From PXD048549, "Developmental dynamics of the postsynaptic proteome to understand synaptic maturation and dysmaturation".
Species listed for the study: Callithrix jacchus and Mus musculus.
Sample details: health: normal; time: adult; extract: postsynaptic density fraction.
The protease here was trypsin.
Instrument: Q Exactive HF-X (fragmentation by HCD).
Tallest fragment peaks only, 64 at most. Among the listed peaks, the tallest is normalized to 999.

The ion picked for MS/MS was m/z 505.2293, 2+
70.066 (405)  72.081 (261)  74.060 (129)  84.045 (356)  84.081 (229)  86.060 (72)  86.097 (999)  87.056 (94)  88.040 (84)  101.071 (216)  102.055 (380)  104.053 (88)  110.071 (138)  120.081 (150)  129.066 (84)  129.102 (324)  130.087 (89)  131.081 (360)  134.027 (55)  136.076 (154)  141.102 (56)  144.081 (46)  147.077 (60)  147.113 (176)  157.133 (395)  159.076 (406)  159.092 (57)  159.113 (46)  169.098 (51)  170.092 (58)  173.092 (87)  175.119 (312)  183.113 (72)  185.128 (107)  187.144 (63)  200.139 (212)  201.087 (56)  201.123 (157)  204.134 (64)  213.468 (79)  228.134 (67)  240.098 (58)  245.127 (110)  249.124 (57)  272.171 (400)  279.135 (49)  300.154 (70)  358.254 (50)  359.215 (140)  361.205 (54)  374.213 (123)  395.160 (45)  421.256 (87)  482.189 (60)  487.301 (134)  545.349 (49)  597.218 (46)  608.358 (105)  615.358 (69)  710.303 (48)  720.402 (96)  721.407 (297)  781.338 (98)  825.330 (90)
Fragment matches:
147.113	y1+
395.160	y3+
482.189	y4+
597.218	y5+
710.303	y6+
825.330	y7+
185.128	b2+
300.154	b3+
129.102	y1-H2O+
130.087	y1-NH3+
157.133	a2+
84.081	imm K-NH3
86.097	imm L/I
88.040	imm D
Possible peptides:
* ALDLDSSC[Carboxymethyl]K (prob. 99%)
Measured neutral mass: 1008.444 Da